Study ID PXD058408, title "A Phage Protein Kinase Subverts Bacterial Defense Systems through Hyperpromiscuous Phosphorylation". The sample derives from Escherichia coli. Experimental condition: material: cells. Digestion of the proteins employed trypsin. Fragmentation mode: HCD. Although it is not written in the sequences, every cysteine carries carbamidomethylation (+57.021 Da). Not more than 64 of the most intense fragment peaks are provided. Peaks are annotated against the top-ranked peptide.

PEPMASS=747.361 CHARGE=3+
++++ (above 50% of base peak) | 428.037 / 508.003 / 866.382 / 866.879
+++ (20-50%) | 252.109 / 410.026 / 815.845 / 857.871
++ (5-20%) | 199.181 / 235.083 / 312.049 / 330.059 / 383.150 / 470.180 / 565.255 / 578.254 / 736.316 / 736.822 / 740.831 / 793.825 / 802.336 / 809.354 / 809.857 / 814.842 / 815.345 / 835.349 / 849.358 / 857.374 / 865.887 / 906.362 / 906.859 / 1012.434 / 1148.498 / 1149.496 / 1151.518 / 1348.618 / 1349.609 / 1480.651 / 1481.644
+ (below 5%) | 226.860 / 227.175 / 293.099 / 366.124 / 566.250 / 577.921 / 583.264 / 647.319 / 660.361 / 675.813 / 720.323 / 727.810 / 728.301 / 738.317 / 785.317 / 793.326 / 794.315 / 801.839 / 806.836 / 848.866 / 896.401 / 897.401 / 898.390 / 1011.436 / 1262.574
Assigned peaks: -
First choice: no confident match
Observed mass: 2239.061 Da